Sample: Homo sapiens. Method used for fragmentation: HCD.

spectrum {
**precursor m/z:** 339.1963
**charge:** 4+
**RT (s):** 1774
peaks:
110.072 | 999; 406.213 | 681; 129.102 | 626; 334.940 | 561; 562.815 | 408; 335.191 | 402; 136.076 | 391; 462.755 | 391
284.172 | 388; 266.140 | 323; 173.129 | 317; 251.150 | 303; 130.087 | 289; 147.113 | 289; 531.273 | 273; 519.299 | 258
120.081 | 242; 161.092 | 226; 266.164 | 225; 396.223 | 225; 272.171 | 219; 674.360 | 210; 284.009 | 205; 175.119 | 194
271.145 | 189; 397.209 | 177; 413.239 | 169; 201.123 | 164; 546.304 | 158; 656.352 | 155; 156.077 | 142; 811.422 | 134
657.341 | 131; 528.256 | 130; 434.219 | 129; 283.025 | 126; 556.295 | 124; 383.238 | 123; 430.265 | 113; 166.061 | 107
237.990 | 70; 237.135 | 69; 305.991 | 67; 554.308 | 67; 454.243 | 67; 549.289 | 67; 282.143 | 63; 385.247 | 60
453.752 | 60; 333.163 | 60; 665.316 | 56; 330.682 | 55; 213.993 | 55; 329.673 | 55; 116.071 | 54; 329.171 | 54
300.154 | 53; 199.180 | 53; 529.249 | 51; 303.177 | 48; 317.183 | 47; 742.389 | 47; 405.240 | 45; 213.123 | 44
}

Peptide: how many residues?
11 amino acid residues.

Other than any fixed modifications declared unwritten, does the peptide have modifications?
No modifications to list.

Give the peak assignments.
110.072: immonium H, 129.102: y1-H2O, 130.087: y1-NH3, 136.076: immonium Y, 147.113: y1, 173.129: internal-SL-CO, 201.123: internal-SL, 213.123: b2-NH3, 237.135: internal-VH, 251.150: internal-LH, 266.164: y2-H2O, 271.145: y6(3+), 284.172: y2, 300.154: b3-NH3, 317.183: b3, 329.171: y5-NH3(2+), 334.940: parent-NH3(4+), 335.191: parent-NH3(4+) 13C, 383.238: y3, 396.223: b7-NH3(2+), 406.213: y6(2+), 413.239: b4-NH3, 430.265: b4, 454.243: y7-NH3(2+), 462.755: y7(2+), 519.299: y8(2+), 528.256: internal-HQYV, 546.304: y4, 562.815: y9(2+), 657.341: y5-NH3, 674.360: y5, 811.422: y6

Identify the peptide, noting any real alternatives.
1) KTSLLHQYVHK | 99%

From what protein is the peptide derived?
Ras-related protein Rab-7b (RAB7B, Q96AH8), residues 21 to 31.

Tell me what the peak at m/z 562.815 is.
The annotation at m/z 562.815 is y9(2+), which stands for the last 9 residues (SLLHQYVHK), charge 2+.

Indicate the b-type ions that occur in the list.
b3 and b4.

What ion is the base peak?
At m/z 110.072: immonium H, corresponding to the immonium ion of histidine.